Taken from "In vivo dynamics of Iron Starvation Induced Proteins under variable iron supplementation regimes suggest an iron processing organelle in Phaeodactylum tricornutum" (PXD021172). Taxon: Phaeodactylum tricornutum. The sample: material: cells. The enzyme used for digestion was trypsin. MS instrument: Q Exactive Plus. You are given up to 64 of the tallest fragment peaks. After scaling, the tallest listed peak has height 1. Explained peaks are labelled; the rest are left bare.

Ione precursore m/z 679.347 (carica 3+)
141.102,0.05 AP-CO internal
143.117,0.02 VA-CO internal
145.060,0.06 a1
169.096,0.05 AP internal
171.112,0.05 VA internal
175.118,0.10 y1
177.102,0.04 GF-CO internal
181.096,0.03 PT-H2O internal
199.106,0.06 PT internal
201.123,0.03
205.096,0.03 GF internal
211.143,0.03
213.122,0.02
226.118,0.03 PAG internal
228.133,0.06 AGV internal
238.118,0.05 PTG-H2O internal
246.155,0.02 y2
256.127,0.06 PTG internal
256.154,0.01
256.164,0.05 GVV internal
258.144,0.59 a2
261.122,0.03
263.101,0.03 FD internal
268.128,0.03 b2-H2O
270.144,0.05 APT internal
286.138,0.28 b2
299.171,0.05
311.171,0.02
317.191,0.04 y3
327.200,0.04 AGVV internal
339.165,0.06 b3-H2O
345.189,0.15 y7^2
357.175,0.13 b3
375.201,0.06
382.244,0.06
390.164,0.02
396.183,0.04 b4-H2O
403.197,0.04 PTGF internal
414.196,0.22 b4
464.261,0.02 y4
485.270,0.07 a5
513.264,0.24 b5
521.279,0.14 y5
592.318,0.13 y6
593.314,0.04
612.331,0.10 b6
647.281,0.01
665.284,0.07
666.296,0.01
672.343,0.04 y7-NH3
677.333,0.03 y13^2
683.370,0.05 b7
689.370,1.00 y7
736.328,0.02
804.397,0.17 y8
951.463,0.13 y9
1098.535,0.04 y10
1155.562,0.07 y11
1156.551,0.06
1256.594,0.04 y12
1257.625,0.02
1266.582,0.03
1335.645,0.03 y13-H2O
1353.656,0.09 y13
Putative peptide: (cam)-DLAGVVAPTGFFDPAGFAAR (55%); D(cam)LAGVVAPTGFFDPAGFAAR (15%)
The peaks do not settle the modification site.
Neutral mass: 2035.019 Da